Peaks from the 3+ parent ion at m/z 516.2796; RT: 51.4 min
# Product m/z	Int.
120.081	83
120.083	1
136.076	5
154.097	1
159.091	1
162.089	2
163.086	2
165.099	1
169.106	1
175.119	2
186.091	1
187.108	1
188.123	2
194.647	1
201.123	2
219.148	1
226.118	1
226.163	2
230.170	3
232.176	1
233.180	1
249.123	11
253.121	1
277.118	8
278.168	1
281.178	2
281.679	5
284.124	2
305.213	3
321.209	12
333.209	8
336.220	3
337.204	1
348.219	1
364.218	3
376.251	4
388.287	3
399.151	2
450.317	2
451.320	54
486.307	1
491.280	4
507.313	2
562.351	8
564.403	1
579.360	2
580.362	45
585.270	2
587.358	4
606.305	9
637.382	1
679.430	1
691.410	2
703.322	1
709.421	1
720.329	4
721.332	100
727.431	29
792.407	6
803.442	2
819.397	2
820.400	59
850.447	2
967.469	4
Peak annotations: 120.08 = Imm-F; 226.16 = y1++; 249.12 = internal FE-CO; 277.12 = internal FE; 281.68 = y2-H2O++; 305.21 = intact tag; 364.22 = y3++; 376.25 = b1; 451.32 = y1; 491.28 = b2; 562.35 = y2-H2O; 580.36 = y2; 606.31 = b3; 703.32 = b4-H2O; 709.42 = y3-H2O; 721.33 = b4; 727.43 = y3; 792.41 = a5; 820.40 = b5; 967.47 = b6
Match: (tmtpro)-ADDDVFEK(tmtpro)
Chance of being right: 0.99
PTMs: a TMTpro tag on the N-terminus and a TMTpro tag on K8; Calculated mass: 1545.8172 Da; Explained intensity: 82%; Bond coverage: 7 of 7; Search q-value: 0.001; Source protein: Eukaryotic translation initiation factor 4 gamma 3 (Eif4g3, Q80XI3); Protein's organism: Mus musculus; Precursor neutral mass: 1545.817 Da

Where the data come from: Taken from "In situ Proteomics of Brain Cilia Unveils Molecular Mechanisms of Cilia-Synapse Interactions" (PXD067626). Material from Mus musculus was analysed. Peptides were produced with trypsin as the protease. The experiment used HCD for fragmentation.